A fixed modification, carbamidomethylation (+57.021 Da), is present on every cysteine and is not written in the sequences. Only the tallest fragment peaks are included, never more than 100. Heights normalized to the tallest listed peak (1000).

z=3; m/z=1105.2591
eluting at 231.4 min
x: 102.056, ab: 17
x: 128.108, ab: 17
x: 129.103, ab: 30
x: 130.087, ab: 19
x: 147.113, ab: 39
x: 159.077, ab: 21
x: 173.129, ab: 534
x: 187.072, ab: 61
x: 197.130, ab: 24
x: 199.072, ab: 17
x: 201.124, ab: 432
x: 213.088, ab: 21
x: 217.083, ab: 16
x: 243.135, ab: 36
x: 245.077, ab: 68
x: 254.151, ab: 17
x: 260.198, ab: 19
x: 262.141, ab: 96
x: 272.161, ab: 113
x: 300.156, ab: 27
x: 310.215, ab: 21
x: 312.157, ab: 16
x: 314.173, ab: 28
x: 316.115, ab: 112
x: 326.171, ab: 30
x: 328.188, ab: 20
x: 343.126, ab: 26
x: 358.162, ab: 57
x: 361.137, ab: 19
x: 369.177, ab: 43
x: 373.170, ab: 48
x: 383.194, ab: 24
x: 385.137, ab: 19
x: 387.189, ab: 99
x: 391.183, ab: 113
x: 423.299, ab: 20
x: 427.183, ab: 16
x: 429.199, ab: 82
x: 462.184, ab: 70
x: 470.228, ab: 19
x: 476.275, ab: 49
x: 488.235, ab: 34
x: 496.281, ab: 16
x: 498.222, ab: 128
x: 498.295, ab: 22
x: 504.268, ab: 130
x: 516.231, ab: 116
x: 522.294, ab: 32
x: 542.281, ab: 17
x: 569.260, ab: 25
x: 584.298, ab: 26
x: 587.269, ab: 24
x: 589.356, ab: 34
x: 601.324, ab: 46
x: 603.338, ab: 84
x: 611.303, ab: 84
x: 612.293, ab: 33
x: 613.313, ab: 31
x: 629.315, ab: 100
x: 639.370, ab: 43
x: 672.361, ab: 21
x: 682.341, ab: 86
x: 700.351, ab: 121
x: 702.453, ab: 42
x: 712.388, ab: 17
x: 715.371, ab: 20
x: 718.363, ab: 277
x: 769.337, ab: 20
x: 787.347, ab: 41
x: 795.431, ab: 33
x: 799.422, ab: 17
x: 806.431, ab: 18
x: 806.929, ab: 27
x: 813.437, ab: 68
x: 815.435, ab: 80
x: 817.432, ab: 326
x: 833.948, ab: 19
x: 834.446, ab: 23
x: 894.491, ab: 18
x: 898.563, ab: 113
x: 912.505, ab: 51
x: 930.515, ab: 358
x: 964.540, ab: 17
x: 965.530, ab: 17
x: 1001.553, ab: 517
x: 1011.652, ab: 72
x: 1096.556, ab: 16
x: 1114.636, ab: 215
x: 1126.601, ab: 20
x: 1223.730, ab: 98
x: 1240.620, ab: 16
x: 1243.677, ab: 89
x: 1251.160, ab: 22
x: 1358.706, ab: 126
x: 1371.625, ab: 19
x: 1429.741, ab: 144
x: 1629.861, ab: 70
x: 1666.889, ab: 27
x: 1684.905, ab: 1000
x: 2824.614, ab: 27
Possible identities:
* [Carbamyl]-VGVGQVGMACAISILGKSLADELALVDVLEDK: 90%
Molecular formula: C143H245N37O48S2
Mass error: +7.4 ppm
Share of listed intensity explained: 74%
Species: Homo sapiens
Precursor neutral mass: 3312.755 Da
Fragment annotation: y1 147.113, y2 262.141, y3 391.183, y4 504.268, y5 603.338, y6 718.363, y7 817.432, y8 930.515, y9 1001.553, y10 1114.636, y11 1243.677, y12 1358.706, y13 1429.741, y13++ 715.371, y15 1629.861, y15++ 815.435, y18++ 964.540, b17 1684.905, y1-H2O 129.103, y1-NH3 130.087, y3-H2O 373.170, y6-H2O 700.351, y7-H2O 799.422, y8-H2O 912.505, y15-H2O++ 806.431, y15-NH3++ 806.929, b17-H2O 1666.889, b17-H2O++ 833.948, int(AD-CO) 159.077, int(IS-CO) 173.129, int(AD) 187.072, int(IS) 201.124, int(DE-CO) 217.083, int(EL) 243.135, int(DE) 245.077, int(AIS-H2O) 254.151, int(AIS) 272.161, int(LAD) 300.156, int(ELA) 314.173, int(ADE) 316.115, int(LVD) 328.188, int(DEL) 358.162, int(SLAD) 387.189, int(LADE) 429.199, immonium E 102.056, b17-H2O++ 13C 834.446

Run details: The biological material was derived from Homo sapiens. Sample conditions: material: cell line; strain: TOV112D. These are HCD spectra.